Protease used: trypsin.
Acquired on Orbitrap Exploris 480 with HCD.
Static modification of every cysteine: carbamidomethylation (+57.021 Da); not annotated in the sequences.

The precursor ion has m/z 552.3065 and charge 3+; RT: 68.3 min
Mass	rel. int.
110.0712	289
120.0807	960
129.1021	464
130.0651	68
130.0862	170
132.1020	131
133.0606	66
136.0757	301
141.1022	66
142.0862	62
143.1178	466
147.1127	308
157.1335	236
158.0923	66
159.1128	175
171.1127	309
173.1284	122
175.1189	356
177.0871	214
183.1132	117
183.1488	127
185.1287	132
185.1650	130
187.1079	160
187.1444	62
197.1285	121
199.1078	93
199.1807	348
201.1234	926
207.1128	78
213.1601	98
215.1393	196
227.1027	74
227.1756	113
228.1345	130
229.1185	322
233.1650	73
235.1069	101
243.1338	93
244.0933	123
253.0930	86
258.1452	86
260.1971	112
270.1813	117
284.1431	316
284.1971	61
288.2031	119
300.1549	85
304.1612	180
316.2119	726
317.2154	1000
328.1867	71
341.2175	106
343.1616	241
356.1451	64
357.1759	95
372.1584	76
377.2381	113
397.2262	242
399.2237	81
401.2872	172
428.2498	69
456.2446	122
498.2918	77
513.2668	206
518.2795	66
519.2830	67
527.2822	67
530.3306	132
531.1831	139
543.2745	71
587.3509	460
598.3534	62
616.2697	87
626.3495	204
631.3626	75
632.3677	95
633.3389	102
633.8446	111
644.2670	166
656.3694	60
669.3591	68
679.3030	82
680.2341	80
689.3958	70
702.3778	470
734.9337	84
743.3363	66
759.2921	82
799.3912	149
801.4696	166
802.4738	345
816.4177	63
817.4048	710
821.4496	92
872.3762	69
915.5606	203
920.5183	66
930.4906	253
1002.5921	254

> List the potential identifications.
  AVVQDIVLDN(deam)GELLR (prob. 99%)

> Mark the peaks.
a2: 143.1178
y1-NH3: 158.0923
b2: 171.1127
y1: 175.1189
b3: 270.1813
y2: 288.2031
int(GEL): 300.1549
int(DIV): 328.1867
int(VQD): 343.1616
int(QDI): 357.1759
y3: 401.2872
int(VQDI): 456.2446
b5: 513.2668
y4: 530.3306
y5: 587.3509
a6: 598.3534
b6: 626.3495
y6: 702.3778
y7-H2O: 799.3912
y7: 817.4048
y8: 930.4906

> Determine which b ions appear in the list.
b2, b3, b5 and b6.